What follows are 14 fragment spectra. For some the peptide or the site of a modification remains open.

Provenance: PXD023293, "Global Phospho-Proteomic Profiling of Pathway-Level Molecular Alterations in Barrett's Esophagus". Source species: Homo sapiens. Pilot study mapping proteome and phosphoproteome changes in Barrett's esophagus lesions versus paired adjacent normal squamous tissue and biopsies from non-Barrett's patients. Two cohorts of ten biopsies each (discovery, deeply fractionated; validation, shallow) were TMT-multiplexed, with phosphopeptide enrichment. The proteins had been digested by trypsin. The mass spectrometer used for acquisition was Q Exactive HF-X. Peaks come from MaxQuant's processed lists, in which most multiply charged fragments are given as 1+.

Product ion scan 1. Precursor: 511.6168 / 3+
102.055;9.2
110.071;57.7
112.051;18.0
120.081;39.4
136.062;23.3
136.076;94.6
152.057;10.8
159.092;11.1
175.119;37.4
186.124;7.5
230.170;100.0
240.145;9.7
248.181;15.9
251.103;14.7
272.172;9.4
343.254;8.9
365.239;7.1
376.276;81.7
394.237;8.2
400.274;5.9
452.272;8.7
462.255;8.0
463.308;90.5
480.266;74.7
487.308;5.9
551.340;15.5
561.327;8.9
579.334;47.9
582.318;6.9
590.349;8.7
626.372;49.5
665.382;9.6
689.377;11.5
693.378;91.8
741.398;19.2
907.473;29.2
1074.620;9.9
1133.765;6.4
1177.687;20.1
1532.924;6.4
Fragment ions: 376.276: y1 +K[TMT6plex], 463.308: y2 +S, 626.372: y3 +Y, 741.398: y4 +D, 480.266: b2 +[TMT6plex]-YS, 579.334: b3 +V, 693.378: b4 +N, 907.473: b6 +VD, 462.255: b2-H2O, 561.327: b3-H2O, 365.239: a1, 452.272: a2, 551.340: a3, 665.382: a4, 251.103: int YS, 136.076: immonium Y, 230.170: whole tag
Assignment: [TMT6plex]-YSVNVDYSK[TMT6plex] 99%
Modified residues: a TMT 6/10/11-plex tag on the N-terminus and a TMT 6/10/11-plex tag on K9
Precursor error: -0.2 ppm

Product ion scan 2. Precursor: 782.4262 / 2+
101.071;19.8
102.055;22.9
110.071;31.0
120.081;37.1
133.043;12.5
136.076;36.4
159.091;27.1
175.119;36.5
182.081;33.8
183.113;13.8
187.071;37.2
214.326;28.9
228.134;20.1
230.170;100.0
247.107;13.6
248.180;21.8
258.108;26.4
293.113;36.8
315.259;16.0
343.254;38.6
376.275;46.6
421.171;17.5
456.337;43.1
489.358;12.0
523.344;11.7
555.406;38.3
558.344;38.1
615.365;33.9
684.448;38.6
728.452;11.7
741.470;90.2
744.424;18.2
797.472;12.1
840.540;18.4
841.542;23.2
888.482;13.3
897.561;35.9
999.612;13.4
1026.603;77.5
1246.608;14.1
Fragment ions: 182.081: y1 +Y, 343.254: b1 +[TMT6plex]-I, 456.337: b2 +L, 555.406: b3 +V, 684.448: b4 +E, 741.470: b5 +G, 840.540: b6 +V, 897.561: b7 +G, 1026.603: b8 +E, 293.113: y2-H2O, 421.171: y3-H2O, 315.259: a1, 187.071: int EG, 228.134: int VQ, 258.108: int QE, 101.071: immonium Q, 102.055: immonium E, 136.076: immonium Y, 230.170: whole tag
Assignment: [TMT6plex]-ILVEGVGEVQEY 99%
Modified residues: a TMT 6/10/11-plex tag on the N-terminus
Precursor error: -1.0 ppm

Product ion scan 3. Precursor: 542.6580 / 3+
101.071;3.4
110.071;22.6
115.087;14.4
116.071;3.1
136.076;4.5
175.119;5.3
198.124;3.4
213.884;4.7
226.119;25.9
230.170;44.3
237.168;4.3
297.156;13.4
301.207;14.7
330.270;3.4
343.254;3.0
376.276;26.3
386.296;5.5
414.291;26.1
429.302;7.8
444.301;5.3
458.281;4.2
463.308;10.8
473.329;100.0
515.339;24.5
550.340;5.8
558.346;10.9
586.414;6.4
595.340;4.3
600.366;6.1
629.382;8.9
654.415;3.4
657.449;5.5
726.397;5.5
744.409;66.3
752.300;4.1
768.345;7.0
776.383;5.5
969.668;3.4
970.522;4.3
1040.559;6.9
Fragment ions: 376.276: y1 +K[TMT6plex], 473.329: y2 +P, 237.168: y2++, 586.414: y3 +I, 657.449: y4 +A, 429.302: b2 +K[TMT6plex]A, 558.346: b3 +E, 629.382: b4 +A, 744.409: b5 +D, 1040.559: b8 +PQA, 726.397: b5-H2O, 330.270: a1, 198.124: int PQ-CO, 226.119: int PQ, 297.156: int PQA, 101.071: immonium Q, 230.170: whole tag
Assignment: K[TMT6plex]AEADPQAIPK[TMT6plex] 85% / [TMT6plex]-KAEADPQAIPK[TMT6plex] 10%
Localization is not certain.
Modified residues: a TMT 6/10/11-plex tag on K1 and a TMT 6/10/11-plex tag on K11
Precursor error: -2.0 ppm

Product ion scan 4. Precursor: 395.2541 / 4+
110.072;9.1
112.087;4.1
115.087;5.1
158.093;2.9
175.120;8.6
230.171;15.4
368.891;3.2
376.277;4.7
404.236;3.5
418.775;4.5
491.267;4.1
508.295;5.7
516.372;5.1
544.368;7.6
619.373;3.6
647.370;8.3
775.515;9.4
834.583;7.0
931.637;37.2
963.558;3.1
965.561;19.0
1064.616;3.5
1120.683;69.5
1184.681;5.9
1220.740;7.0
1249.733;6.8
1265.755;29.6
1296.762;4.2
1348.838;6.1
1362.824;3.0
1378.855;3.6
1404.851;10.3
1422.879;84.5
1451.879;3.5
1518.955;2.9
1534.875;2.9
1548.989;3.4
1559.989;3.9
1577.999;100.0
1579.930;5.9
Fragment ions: 376.277: y1 +K[TMT6plex], 834.583: y3 +TK[TMT6plex], 931.637: y4 +P, 544.368: y5++ +R, 404.236: b2 +[TMT6plex]-SS, 491.267: b3 +S, 647.370: b4 +R, 619.373: a4, 1577.999: prec, 112.087: immonium R-NH3, 230.171: whole tag
Assignment: [TMT6plex]-SSSRPTK[TMT6plex]K[TMT6plex] 90%
Modified residues: a TMT 6/10/11-plex tag on the N-terminus, a TMT 6/10/11-plex tag on K7 and a TMT 6/10/11-plex tag on K8
Precursor error: +0.2 ppm

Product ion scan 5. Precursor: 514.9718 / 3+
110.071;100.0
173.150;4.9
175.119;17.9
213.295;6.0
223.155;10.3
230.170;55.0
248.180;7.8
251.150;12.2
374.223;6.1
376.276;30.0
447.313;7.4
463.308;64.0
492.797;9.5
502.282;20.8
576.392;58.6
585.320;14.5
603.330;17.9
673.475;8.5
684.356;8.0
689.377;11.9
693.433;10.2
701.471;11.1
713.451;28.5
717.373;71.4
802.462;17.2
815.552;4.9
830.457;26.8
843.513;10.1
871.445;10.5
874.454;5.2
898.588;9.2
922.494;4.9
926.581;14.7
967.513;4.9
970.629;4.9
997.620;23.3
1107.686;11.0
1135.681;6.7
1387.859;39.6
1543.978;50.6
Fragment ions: 376.276: y1 +K[TMT6plex], 463.308: y2 +S, 576.392: y3 +L, 713.451: y4 +H, 374.223: b2 +[TMT6plex]-SG, 502.282: b3 +Q, 603.330: b4 +T, 717.373: b5 +N, 830.457: b6 +I, 967.513: b7 +H, 223.155: y2-H2O++, 585.320: b4-H2O, 689.377: a5, 802.462: a6, 251.150: int IH, 110.071: immonium H, 230.170: whole tag
Assignment: [TMT6plex]-SGQTNIHLSK[TMT6plex] 99%
Modified residues: a TMT 6/10/11-plex tag on the N-terminus and a TMT 6/10/11-plex tag on K10
Precursor error: +0.3 ppm

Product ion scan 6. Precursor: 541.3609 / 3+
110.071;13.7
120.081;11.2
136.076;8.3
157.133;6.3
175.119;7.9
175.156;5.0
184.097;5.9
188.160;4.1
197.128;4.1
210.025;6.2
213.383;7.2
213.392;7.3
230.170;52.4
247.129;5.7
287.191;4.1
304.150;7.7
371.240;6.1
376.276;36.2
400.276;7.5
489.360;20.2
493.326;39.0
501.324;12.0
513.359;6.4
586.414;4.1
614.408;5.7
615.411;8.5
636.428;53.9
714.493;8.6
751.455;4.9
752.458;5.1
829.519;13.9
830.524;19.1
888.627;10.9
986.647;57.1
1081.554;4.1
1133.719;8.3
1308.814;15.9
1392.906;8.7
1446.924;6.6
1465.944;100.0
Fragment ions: 376.276: y1 +K[TMT6plex], 489.360: y2 +L, 636.428: y3 +F, 751.455: y4 +D, 287.191: b1 +[TMT6plex]-G, 400.276: b2 +L, 513.359: b3 +L, 493.326: b5++ +K[TMT6plex]D, 120.081: immonium F, 230.170: whole tag, 752.458: y4 M+1
Assignment: [TMT6plex]-GLLK[TMT6plex]DFLK[TMT6plex] with an M+1 precursor 99%
Modified residues: a TMT 6/10/11-plex tag on the N-terminus, a TMT 6/10/11-plex tag on K4 and a TMT 6/10/11-plex tag on K8

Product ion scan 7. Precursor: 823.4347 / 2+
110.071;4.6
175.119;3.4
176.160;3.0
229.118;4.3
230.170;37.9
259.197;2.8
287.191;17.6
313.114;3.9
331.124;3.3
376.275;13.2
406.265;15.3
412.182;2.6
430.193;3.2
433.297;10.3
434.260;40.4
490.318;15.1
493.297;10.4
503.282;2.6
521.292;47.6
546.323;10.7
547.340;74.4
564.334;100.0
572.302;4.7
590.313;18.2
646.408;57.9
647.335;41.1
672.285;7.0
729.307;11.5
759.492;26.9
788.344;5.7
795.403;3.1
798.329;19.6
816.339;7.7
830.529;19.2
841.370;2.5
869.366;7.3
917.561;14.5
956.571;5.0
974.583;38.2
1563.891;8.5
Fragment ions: 376.275: y1 +K[TMT6plex], 433.297: y2 +G, 490.318: y3 +G, 547.340: y4 +G, 646.408: y5 +V, 759.492: y6 +I, 830.529: y7 +A, 917.561: y8 +S, 974.583: y9 +G, 287.191: b1 +[TMT6plex]-G, 434.260: b2 +F, 521.292: b3 +S, 672.285: b4 +C[Trioxidation], 729.307: b5 +G, 816.339: b6 +S, 956.571: y9-H2O, 503.282: b3-H2O, 798.329: b6-H2O, 869.366: b7-H2O, 259.197: a1, 406.265: a2, 493.297: a3, 788.344: a6, 230.170: whole tag
Assignment: [TMT6plex]-GFSC[Trioxidation]GSAIVGGGK[TMT6plex] 90%
Modified residues: a TMT 6/10/11-plex tag on the N-terminus, trioxidation on C4 and a TMT 6/10/11-plex tag on K13
Precursor error: +0.1 ppm

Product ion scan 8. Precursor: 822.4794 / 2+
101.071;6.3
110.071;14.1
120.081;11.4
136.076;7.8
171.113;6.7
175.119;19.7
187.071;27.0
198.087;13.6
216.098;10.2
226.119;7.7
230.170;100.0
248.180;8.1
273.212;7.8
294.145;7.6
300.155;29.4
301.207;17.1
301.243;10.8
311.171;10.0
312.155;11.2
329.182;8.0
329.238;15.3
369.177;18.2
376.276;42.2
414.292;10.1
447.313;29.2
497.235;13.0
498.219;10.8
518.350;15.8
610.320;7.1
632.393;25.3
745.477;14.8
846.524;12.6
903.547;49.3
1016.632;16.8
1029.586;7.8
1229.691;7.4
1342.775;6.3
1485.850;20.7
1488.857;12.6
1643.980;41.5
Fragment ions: 376.276: y1 +K[TMT6plex], 447.313: y2 +A, 518.350: y3 +A, 632.393: y4 +N, 745.477: y5 +L, 846.524: y6 +T, 903.547: y7 +G, 1016.632: y8 +I, 216.098: b2 +QS, 329.182: b3 +L, 198.087: b2-H2O, 311.171: b3-H2O, 312.155: b3-NH3, 369.177: b4-NH3, 497.235: b5-H2O, 498.219: b5-NH3, 610.320: b6-H2O, 101.071: a1, 171.113: int LG, 187.071: int GE, 300.155: int LGE, 230.170: whole tag
Assignment: QSLGELIGTLNAAK[TMT6plex] 99%
Modified residues: a TMT 6/10/11-plex tag on K14
Precursor error: -0.9 ppm

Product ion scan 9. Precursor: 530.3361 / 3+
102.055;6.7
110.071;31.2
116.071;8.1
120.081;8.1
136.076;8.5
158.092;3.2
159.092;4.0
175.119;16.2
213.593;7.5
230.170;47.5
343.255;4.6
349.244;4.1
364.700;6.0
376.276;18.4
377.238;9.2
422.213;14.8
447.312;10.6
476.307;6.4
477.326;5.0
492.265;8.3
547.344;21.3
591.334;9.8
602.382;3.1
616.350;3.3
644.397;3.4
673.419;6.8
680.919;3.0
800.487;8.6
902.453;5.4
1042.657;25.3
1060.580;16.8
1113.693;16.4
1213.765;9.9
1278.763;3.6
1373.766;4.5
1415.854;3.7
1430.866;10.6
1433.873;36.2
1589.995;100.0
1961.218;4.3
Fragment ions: 175.119: y1 +R, 1042.657: y8, 1113.693: y9 +A, 377.238: b1 +[TMT6plex]-F, 476.307: b2 +V, 547.344: b3 +A, 644.397: b4 +P, 800.487: b6 +VG, 158.092: y1-NH3, 602.382: y3-NH3, 673.419: y4-NH3, 349.244: a1, 120.081: immonium F, 230.170: whole tag
Assignment: [TMT6plex]-FVAPVGVASK[TMT6plex]R 99%
Modified residues: a TMT 6/10/11-plex tag on the N-terminus and a TMT 6/10/11-plex tag on K10
Precursor error: -0.1 ppm

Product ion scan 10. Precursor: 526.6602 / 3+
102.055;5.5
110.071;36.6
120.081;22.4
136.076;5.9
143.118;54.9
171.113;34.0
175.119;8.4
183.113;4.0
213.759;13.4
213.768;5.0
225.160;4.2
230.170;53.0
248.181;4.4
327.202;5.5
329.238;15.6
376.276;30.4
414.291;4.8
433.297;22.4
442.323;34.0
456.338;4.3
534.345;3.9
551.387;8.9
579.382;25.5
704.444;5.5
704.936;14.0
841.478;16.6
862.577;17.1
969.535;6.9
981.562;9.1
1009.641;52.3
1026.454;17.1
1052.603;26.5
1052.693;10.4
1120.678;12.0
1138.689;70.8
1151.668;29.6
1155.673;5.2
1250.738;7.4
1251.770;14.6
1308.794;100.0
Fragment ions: 376.276: y1 +K[TMT6plex], 862.577: y3 +K[TMT6plex]E, 1009.641: y4 +F, 1138.689: y5 +E, 1251.770: y6 +I, 1308.794: y7 +G, 171.113: b2 +GL, 327.202: b4 +VG, 1120.678: y5-H2O, 143.118: a2, 102.055: immonium E, 120.081: immonium F, 230.170: whole tag
Assignment: GLVGIEFK[TMT6plex]EK[TMT6plex] 99%
Modified residues: a TMT 6/10/11-plex tag on K8 and a TMT 6/10/11-plex tag on K10
Precursor error: -0.4 ppm

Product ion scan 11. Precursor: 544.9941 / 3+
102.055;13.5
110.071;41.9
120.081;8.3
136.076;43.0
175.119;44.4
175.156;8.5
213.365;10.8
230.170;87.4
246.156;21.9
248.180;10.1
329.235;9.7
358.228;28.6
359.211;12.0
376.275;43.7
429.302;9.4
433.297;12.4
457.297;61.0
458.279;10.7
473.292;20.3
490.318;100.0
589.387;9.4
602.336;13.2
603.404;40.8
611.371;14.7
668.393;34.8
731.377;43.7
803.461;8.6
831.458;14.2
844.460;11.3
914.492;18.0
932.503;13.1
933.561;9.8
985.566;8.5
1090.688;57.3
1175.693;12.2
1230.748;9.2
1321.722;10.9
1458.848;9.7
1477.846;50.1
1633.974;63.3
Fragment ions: 175.119: y1 +R, 1175.693: y8, 458.279: b2 +[TMT6plex]-LD, 1230.748: b7, 1458.848: b9 +LD, 230.170: whole tag
Assignment: [TMT6plex]-LDTIK[TMT6plex]SNLDR 30%

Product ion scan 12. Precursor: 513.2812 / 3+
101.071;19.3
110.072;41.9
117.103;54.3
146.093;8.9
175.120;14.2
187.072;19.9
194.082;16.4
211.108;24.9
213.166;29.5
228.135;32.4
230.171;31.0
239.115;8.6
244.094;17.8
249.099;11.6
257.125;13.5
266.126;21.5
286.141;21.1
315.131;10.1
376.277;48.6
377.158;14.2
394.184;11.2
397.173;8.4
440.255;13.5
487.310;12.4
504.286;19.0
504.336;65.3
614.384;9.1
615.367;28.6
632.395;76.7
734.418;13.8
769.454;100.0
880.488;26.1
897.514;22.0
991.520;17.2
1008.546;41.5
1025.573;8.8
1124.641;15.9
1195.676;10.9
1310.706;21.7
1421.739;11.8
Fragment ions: 376.277: y1 +K[TMT6plex], 504.336: y2 +Q, 632.395: y3 +Q, 769.454: y4 +H, 897.514: y5 +Q, 1025.573: y6 +Q, 1124.641: y7 +V, 1195.676: y8 +A, 1310.706: y9 +D, 228.135: b2 +VQ, 487.310: y2-NH3, 614.384: y3-H2O, 615.367: y3-NH3, 880.488: y5-NH3, 1008.546: y6-NH3, 1421.739: y10-NH3, 211.108: b2-NH3, 397.173: b4-NH3, 187.072: int DA, 244.094: int QD, 257.125: int QQ, 266.126: int QH, 286.141: int DAV, 315.131: int QDA, 394.184: int QQH, 101.071: immonium Q, 110.072: immonium H, 230.171: whole tag
Assignment: VQDAVQQHQQK[TMT6plex] 99%
Modified residues: a TMT 6/10/11-plex tag on K11
Precursor error: +0.4 ppm

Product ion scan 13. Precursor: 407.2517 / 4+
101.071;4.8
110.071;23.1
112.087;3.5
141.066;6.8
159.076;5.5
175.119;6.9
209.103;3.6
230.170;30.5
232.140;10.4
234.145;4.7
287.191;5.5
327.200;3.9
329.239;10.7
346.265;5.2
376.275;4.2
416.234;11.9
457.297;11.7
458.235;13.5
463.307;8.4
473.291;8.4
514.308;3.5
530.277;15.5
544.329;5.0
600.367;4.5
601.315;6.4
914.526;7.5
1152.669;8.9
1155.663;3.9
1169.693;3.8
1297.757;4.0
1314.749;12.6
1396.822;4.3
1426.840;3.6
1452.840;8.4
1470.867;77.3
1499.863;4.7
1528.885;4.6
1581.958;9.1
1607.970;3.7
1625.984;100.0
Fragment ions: 175.119: y1 +R, 232.140: y2 +G, 458.235: y4 +PE, 1169.693: y8, 1297.757: y9 +Q, 329.239: b1 +[TMT6plex]-V, 457.297: b2 +Q, 1152.669: y8-NH3, 1625.984: prec, 101.071: immonium Q, 112.087: immonium R-NH3, 230.170: whole tag
Assignment: [TMT6plex]-VQPTK[TMT6plex]RPEGR 90%
Modified residues: a TMT 6/10/11-plex tag on the N-terminus and a TMT 6/10/11-plex tag on K5
Precursor error: -0.1 ppm

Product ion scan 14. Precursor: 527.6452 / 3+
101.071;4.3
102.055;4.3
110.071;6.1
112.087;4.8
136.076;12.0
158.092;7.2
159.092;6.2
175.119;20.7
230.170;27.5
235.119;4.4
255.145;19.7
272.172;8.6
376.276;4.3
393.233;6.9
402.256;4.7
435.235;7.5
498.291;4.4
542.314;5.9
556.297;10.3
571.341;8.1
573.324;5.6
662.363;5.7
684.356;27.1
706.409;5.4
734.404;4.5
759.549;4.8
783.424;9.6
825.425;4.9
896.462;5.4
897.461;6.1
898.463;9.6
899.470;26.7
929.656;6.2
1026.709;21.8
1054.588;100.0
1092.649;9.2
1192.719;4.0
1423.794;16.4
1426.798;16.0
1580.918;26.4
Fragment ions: 175.119: y1 +R, 1092.649: b6, 158.092: y1-NH3, 759.549: a3, 1580.918: prec, 112.087: immonium R-NH3, 230.170: whole tag
Assignment: [TMT6plex]-K[TMT6plex]SISMSVAGSR 60%